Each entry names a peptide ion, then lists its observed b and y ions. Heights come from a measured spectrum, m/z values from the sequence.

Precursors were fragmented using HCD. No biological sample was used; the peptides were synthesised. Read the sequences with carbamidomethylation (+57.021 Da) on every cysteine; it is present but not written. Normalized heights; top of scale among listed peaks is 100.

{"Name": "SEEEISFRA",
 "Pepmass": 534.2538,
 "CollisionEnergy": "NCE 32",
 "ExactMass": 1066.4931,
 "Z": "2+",
 "mass_to_charge": [217.082, 240.632, 246.156, 297.174, 346.124, 393.224, 475.167, 480.257, 489.730, 588.251, 593.341, 722.383, 851.426, 980.468],
 "y": [74, 1, 6, 3, 20, 16, 17, 98, 1, 1, 66, 61, 100, 2],
 "label": ["b2+", "y4++", "y2+", "y5++", "b3+", "y3+", "b4+", "y4+", "b8++", "b5+", "y5+", "y6+", "y7+", "y8+"]}

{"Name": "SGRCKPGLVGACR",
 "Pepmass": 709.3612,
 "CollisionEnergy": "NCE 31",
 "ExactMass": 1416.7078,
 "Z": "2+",
 "mass_to_charge": [175.119, 301.162, 461.193, 463.208, 542.290, 562.277, 589.287, 637.334, 686.340, 829.435, 955.514, 957.530, 1117.561, 1243.603],
 "y": [54, 52, 16, 17, 11, 13, 29, 13, 12, 100, 14, 27, 42, 11],
 "label": ["y1+", "b3+", "b4+", "y4+", "b11++", "y5+", "b5+", "y11++", "b6+", "y8+", "b9+", "y9+", "y10+", "b12+"]}

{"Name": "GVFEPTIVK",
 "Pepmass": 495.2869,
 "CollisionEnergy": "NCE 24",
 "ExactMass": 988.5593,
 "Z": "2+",
 "mass_to_charge": [147.113, 157.097, 246.181, 279.186, 304.166, 359.265, 417.242, 433.208, 466.776, 557.366, 686.408, 744.393, 833.477, 843.461],
 "y": [4, 25, 2, 3, 11, 1, 49, 5, 1, 80, 26, 1, 100, 1],
 "label": ["y1+", "b2+", "y2+", "y5++", "b3+", "y3+", "y7++", "b4+", "y8++", "y5+", "y6+", "b7+", "y7+", "b8+"]}

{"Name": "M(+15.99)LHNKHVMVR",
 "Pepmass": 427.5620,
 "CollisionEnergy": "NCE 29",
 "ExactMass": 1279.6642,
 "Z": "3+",
 "mass_to_charge": [175.119, 252.652, 261.127, 274.187, 321.181, 389.195, 405.228, 442.250, 504.296, 510.780, 567.322, 641.355, 769.450, 883.493],
 "y": [26, 6, 4, 7, 50, 5, 68, 20, 100, 70, 7, 34, 18, 19],
 "label": ["y1+", "y4++", "b2+", "y2+", "y5++", "b6++", "y3+", "y7++", "y4+", "y8++", "y9++", "y5+", "y6+", "y7+"]}

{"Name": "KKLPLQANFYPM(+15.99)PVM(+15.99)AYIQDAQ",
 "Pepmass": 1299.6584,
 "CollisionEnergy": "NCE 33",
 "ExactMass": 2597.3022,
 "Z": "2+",
 "mass_to_charge": [147.076, 218.114, 257.197, 333.140, 370.281, 461.199, 574.283, 580.418, 708.477, 724.392, 737.346, 779.514, 822.453, 893.557, 895.970, 931.489, 955.419, 1013.020, 1040.625, 1069.562, 1151.540, 1203.688, 1300.741, 1395.628, 1447.777],
 "y": [41, 29, 11, 15, 43, 43, 21, 10, 17, 19, 9, 18, 12, 21, 17, 19, 6, 13, 38, 10, 11, 100, 5, 7, 15],
 "label": ["y1+", "y2+", "b2+", "y3+", "b3+", "y4+", "y5+", "b5+", "b6+", "b12++", "y6+", "b7+", "b14++", "b8+", "b15++", "b16++", "y8+", "b17++", "b9+", "b18++", "y10+", "b10+", "b11+", "y12+", "b12+"]}

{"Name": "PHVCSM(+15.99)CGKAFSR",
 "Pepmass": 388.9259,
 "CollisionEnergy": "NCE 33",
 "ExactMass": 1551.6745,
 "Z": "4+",
 "mass_to_charge": [118.063, 167.597, 175.119, 205.113, 235.119, 247.613, 262.151, 275.806, 304.679, 333.190, 334.187, 409.219, 413.205, 460.195, 480.257, 486.723, 494.218, 530.239, 581.250, 608.352, 610.254, 646.273, 665.373, 728.285, 825.404],
 "y": [1, 1, 15, 2, 100, 2, 24, 1, 3, 13, 18, 36, 28, 1, 67, 6, 7, 5, 5, 11, 2, 1, 23, 1, 11],
 "label": ["b2++", "b3++", "y1+", "y3++", "b2+", "b4++", "y2+", "y7+++", "y5++", "y6++", "b3+", "y3+", "y7++", "b12+++", "y4+", "y8++", "b4+", "y9++", "b5+", "y5+", "y10++", "b11++", "y6+", "b6+", "y7+"]}

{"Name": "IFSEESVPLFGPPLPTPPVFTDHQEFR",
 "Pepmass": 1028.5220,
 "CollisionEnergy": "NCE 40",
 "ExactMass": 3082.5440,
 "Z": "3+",
 "mass_to_charge": [175.119, 226.119, 261.160, 322.187, 348.192, 451.230, 477.234, 540.249, 579.289, 638.309, 686.836, 716.347, 831.374, 932.422, 939.481, 1079.490, 1178.559, 1275.612, 1372.664, 1473.712, 1570.765],
 "y": [36, 16, 31, 27, 6, 4, 4, 6, 8, 12, 33, 100, 7, 11, 10, 15, 9, 20, 31, 6, 32],
 "label": ["y1+", "y3++", "b2+", "y2+", "b3+", "y3+", "b4+", "y8++", "y4+", "y10++", "y11++", "y5+", "y6+", "y7+", "y16++", "y8+", "y9+", "y10+", "y11+", "y12+", "y13+"]}

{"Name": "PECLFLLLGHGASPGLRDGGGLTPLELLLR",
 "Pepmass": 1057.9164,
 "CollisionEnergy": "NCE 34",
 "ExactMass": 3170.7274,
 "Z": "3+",
 "mass_to_charge": [175.119, 227.103, 387.133, 500.217, 514.371, 647.286, 760.370, 853.551, 873.454, 889.020, 932.536, 954.598, 968.055, 986.538, 996.565, 1043.559, 1065.095, 1093.606, 1150.148, 1180.618, 1206.690, 1238.747, 1263.232, 1336.766, 1353.774, 1393.308, 1473.323],
 "y": [20, 23, 59, 30, 13, 23, 28, 6, 17, 14, 10, 4, 8, 4, 40, 3, 35, 100, 59, 3, 55, 12, 31, 27, 5, 6, 6],
 "label": ["y1+", "b2+", "b3+", "b4+", "y4+", "b5+", "b6+", "y7+", "b7+", "y17++", "y18++", "y8+", "y19++", "b8+", "y20++", "b9+", "y21++", "y22++", "y23++", "b10+", "y24++", "y12+", "y25++", "y26++", "y13+", "y27++", "y28++"]}

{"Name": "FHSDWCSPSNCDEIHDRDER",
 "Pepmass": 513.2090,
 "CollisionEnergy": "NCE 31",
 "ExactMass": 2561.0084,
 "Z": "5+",
 "mass_to_charge": [175.119, 276.463, 285.135, 288.148, 304.162, 314.158, 337.140, 345.662, 372.167, 414.191, 417.155, 419.188, 448.858, 470.733, 487.194, 515.883, 535.255, 548.234, 575.290, 577.245, 592.768, 672.784, 673.273, 690.317, 729.805, 773.321, 821.847, 833.304],
 "y": [17, 1, 36, 9, 85, 3, 10, 7, 5, 18, 1, 2, 5, 22, 22, 3, 29, 70, 6, 9, 18, 31, 34, 2, 35, 100, 8, 8],
 "label": ["y1+", "y6+++", "b2+", "y4++", "y2+", "y7+++", "b5++", "y5++", "b3+", "y6++", "b6++", "y3+", "y10+++", "y7++", "b4+", "y12+++", "y8++", "y13+++", "y4+", "y14+++", "y9++", "y10++", "b5+", "y5+", "y11++", "y12++", "y13++", "b6+"]}

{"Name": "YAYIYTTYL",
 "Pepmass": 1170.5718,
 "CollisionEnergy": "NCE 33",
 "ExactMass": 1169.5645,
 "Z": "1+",
 "mass_to_charge": [235.108, 295.165, 396.213, 398.171, 511.255, 660.324, 674.318, 775.366, 876.414],
 "y": [50, 11, 2, 100, 16, 1, 3, 1, 1],
 "label": ["b2+", "y2+", "y3+", "b3+", "b4+", "y5+", "b5+", "b6+", "b7+"]}